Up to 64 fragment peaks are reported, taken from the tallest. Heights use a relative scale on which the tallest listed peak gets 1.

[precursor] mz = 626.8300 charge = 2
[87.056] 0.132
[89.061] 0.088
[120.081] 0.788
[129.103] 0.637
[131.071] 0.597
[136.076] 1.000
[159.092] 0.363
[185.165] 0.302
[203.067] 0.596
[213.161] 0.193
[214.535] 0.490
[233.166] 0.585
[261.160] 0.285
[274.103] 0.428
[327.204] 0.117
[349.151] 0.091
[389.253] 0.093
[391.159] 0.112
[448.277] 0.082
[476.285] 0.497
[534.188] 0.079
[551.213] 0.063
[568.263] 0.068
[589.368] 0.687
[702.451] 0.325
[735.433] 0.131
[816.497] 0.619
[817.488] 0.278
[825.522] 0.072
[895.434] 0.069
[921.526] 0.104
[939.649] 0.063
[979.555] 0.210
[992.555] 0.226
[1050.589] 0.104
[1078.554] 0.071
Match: SDAYNILSTLR 0.99
Modifications: none | Elemental formula: C54H89N15O19 | Calculated mass: 1251.6459 Da | Precursor mass error: -0.4 ppm | Share of listed intensity explained: 47% | Bond coverage: 8 of 10 | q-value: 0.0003 | Organism: Plasmodium falciparum | Stretches of unproven order: S1-D2, T9-L10
Peak assignments:
- Imm-N, 87.056
- Imm-Y, 136.076
- b(2), 203.067
- b(3), 274.103
- int. AYN, 349.151
- y(3), 389.253
- y(4), 476.285
- b(5)-NH3, 534.188
- b(5), 551.213
- y(5), 589.368
- y(6), 702.451
- y(7), 816.497
- y(8), 979.555
- y(9), 1050.589
- b(10), 1078.554

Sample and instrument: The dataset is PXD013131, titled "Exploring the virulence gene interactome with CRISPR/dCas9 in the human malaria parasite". Sample: Plasmodium falciparum 3D7. The sample: strain: 3D7. Proteins were cut into peptides with trypsin. Instrument and fragmentation method: Q Exactive HF-X, HCD.